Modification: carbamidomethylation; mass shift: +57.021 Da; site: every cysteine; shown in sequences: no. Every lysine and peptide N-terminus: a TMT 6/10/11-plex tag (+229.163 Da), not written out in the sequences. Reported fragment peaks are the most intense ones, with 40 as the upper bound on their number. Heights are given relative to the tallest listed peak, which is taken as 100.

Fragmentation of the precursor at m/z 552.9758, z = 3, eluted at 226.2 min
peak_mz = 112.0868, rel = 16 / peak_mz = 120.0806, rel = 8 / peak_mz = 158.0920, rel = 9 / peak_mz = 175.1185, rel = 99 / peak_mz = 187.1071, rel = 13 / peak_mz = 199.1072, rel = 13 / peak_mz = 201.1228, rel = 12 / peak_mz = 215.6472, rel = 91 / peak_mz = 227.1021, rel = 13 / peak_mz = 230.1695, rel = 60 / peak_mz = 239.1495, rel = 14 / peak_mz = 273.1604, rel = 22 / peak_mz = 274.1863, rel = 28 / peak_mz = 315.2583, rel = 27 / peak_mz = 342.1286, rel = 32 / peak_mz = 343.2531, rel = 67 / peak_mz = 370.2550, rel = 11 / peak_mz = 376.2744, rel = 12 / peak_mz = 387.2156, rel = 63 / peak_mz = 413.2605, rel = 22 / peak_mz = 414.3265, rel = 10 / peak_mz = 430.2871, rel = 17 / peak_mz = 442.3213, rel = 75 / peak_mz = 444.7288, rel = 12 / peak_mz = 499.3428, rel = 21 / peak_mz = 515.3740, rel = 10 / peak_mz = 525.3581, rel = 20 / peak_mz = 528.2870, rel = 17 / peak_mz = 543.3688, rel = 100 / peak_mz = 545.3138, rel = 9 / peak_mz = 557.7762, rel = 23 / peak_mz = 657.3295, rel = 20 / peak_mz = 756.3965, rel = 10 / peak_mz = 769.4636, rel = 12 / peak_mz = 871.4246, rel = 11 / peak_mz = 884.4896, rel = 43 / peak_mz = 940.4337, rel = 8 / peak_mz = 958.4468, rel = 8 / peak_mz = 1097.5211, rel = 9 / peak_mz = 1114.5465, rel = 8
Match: LVTPEDVEDVRR
Conf.: 99%
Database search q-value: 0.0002; Protein: Calcium-dependent protein kinase (CHLRE_19g750597v5, A0A2K3CND8); Protein positions: 70-81; Taxon: Chlamydomonas reinhardtii; Residues whose order the peaks leave open: P4-E5, V7-E8, V10-R11
Annotated peaks: imm(R-17) 112.0868; y1-17 158.0920; y1 175.1185; int. TP 199.1072; int. VT 201.1228; y3^2 215.6472; int. PE 227.1021; intact tag 230.1695; y4^2 273.1604; a1 315.2583; int. PED 342.1286; b1 343.2531; y6^2 387.2156; y3-17 413.2605; a2 414.3265; y3 430.2871; b2 442.3213; y7^2 444.7288; a3 515.3740; b3-18 525.3581; y4-17 528.2870; b3 543.3688; y4 545.3138; y9^2 557.7762; y5-17 657.3295; y6-17 756.3965; b5 769.4636; y7-17 871.4246; b6 884.4896; y9-17 1097.5211; y9 1114.5465

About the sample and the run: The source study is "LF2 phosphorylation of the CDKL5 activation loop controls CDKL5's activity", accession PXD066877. Species of origin: Chlamydomonas reinhardtii. Sample conditions: method: TMT 6-plex, Q Exactive Plus. Digestion of the proteins employed trypsin. Fragmentation method: HCD.